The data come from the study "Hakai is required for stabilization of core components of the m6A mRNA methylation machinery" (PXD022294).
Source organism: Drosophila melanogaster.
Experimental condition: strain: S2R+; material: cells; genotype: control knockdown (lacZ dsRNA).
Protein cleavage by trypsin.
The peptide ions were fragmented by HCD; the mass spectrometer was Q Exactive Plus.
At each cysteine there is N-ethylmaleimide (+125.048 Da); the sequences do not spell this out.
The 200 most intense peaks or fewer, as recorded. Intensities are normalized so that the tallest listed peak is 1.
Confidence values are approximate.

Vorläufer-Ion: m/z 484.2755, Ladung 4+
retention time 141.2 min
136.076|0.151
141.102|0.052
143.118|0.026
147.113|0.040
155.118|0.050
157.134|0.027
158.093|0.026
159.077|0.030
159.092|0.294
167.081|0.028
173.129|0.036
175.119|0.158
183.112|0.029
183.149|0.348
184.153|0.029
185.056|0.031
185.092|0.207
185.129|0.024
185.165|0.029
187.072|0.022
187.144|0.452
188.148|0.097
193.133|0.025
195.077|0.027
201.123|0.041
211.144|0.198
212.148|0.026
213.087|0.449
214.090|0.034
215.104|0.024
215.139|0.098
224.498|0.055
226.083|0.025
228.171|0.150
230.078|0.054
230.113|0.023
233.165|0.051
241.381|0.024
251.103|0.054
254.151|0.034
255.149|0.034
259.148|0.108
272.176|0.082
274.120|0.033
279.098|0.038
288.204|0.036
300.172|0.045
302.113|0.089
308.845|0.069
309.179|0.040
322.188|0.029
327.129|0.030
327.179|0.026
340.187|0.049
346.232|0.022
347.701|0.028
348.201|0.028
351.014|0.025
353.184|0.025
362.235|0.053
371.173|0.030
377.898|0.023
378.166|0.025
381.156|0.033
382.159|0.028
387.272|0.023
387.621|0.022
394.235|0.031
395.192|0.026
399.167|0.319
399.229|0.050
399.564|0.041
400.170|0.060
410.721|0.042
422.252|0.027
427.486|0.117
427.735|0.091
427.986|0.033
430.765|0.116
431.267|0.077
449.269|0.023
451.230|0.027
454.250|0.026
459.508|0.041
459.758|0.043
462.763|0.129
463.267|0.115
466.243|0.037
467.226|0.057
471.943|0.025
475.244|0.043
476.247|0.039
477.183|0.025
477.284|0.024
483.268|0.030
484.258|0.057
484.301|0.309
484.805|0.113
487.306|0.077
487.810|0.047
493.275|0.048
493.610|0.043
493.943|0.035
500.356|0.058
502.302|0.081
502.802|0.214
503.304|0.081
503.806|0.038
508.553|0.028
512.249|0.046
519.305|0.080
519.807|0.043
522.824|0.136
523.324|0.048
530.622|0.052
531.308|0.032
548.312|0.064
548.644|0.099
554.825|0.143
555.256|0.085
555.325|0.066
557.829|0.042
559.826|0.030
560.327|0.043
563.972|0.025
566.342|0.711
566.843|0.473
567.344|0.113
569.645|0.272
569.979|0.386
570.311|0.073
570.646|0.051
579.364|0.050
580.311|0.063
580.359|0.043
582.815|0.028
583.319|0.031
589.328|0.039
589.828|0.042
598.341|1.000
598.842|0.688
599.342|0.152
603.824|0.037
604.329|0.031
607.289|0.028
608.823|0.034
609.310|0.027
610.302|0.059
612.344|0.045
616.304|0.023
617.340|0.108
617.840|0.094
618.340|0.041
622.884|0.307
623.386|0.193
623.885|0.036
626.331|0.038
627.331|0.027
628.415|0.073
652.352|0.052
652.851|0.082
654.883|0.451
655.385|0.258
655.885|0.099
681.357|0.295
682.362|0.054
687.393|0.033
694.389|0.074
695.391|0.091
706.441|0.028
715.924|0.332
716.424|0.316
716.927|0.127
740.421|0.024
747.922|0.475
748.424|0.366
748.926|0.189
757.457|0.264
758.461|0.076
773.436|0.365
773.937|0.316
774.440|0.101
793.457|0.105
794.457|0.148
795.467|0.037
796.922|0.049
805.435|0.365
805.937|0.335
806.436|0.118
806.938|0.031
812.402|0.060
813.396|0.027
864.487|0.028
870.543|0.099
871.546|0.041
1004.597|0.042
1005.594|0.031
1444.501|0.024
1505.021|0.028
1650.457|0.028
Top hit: VKPDWISAIHVLRPM(ox)R
How sure: firm
Monoisotopic mass: 1933.0720 Da
Precursor error: +0.5 ppm
Intensity explained: 59%
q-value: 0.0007
Protein match: Rabconnectin-3B, isoform A (Rbcn-3B, Q9W543)
Protein's organism: Drosophila melanogaster
Measured neutral mass: 1933.073 Da
Residues whose order the peaks leave open: V11-M15
Peak annotations:
y10^2 598.341
y10-64^2 566.342
y10^2+i 598.842
y12^2 747.922
y10-64^2+i 566.843
y11^2 654.883
y14^3+i 569.979
y12^2+i 748.424
y13-64^2 773.436
y13^2 805.435
y13^2+i 805.937
y12-64^2 715.924
internal-PDW 399.167
y12-64^2+i 716.424
y13-64^2+i 773.937
y11-64^2 622.884
imm W 159.092
y14^3 569.645
y11^2+i 655.385
b2-17 211.144
y11-64^2+i 623.386
y12^2+2i 748.926
y1 175.119
y10^2+2i 599.342
b2 228.171
y9^2 554.825
y9-64^2 522.824
y7^2 462.763
y12-64^2+2i 716.927
y13^2+2i 806.436
y14^4 427.486
y7-64^2 430.765
y7^2+i 463.267
y10-64^2+2i 567.344
y13-64^2+2i 774.440
y11^2+2i 655.885
y14^4+i 427.735
y8^2 519.305
y7-64^2+i 431.267
y8-64^2 487.306
y14^3+2i 570.311
y7^3 308.845
y9^2+i 555.325
internal-PDW+i 400.170
y6-64^2 362.235
y14^3+3i 570.646
y10^3 399.229
y13-17^2 796.922
y9-64^2+i 523.324
y8-64^2+i 487.810
internal-PDWI 512.249
y15^3 612.344
y8^2+i 519.807
y15^4+i 459.758
y10-17^2 589.828
y15^4 459.508
y10^3+i 399.564
y7^3+i 309.179
b5 626.331
y11-64^2+2i 623.885
y14^4+2i 427.986
y13^2+3i 806.938
y6^2 394.235
internal-AIH 322.188
b5+i 627.331
y1-17 158.093
y7-17^2 454.250
b2-17+i 212.148